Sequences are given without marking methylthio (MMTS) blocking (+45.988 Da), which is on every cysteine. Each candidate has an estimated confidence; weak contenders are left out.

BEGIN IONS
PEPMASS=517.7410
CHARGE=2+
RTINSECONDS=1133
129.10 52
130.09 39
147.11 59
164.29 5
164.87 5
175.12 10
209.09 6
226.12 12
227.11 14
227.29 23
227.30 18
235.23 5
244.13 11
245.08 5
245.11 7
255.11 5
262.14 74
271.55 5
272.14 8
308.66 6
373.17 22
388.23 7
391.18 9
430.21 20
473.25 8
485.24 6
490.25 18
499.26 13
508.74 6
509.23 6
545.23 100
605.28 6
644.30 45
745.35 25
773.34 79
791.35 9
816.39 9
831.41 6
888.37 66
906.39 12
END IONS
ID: SRADDVEDK
Chance of being right: 99%
Intensity explained: 80%
Bonds covered: 6 of 8
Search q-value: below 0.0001
Residues whose order the peaks leave open: S1-R2, A3-D4
Matched peaks:
m/z 147.11: y1
m/z 262.14: y2
m/z 391.18: y3
m/z 490.25: y4
m/z 605.28: y5
m/z 791.35: y7
m/z 430.21: b4
m/z 545.23: b5
m/z 644.30: b6
m/z 773.34: b7
m/z 888.37: b8
m/z 129.10: y1-18
m/z 130.09: y1-17
m/z 244.13: y2-18
m/z 245.11: y2-17
m/z 373.17: y3-18
m/z 227.11: b2-17
m/z 745.35: a7
m/z 508.74: precursor-18(2+)
m/z 509.23: precursor-17(2+)
m/z 245.08: int(ED)

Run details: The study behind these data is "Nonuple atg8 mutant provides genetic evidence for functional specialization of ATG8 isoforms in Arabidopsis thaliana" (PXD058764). The biological source of the sample is Arabidopsis thaliana. The sample: strain: Col-0; material: seedlings, 7-day-old; extract: streptavidin pull-down of biotinylated proteins, on-bead trypsin digest. For digestion, trypsin was used. Acquisition details: instrument Orbitrap Exploris 480, fragmentation HCD.